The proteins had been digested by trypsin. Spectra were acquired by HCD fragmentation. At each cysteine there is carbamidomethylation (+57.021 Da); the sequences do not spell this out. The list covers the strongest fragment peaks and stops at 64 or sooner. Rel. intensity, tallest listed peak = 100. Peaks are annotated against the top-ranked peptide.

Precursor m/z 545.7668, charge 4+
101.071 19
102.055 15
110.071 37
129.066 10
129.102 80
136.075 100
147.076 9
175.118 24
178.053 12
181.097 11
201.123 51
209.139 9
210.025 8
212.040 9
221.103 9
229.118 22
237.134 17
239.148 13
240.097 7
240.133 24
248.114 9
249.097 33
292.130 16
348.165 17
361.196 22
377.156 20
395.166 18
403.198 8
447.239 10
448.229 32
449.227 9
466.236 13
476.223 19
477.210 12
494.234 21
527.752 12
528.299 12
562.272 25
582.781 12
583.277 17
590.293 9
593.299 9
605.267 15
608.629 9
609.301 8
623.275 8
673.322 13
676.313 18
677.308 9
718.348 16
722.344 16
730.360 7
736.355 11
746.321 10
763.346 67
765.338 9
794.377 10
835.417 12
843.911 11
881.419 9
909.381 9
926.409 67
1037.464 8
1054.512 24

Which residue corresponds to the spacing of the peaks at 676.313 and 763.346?
The distance between the peaks is 87.033, which fits the residue mass of serine (S), 87.032.

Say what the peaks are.
y1 175.118
y2 361.196
y3 448.229
y4 562.272
y5 676.313
y6 763.346
y7 926.409
y8 1054.512
y8^2 527.752
y10^2 673.322
y12^2 794.377
y13^2 843.911
y14^3 608.629
b2 229.118
b4 494.234
b5 593.299
b6 722.344
y6-17 746.321
y7-17 909.381
y9-18^2 582.781
y9-17^2 583.277
b4-18 476.223
b4-17 477.210
a2 201.123
a4 466.236
int(HV-28) 209.139
int(HV) 237.134
int(YQ) 292.130
int(EQH-18) 377.156
int(EQH) 395.166
imm Q 101.071
imm E 102.055
imm H 110.071
imm Y 136.075

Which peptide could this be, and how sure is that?
VEQHVELYQKYSNNSWR [0.99]

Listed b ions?
b2, b4, b5 and b6.

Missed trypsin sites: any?
1, C-terminal to K10.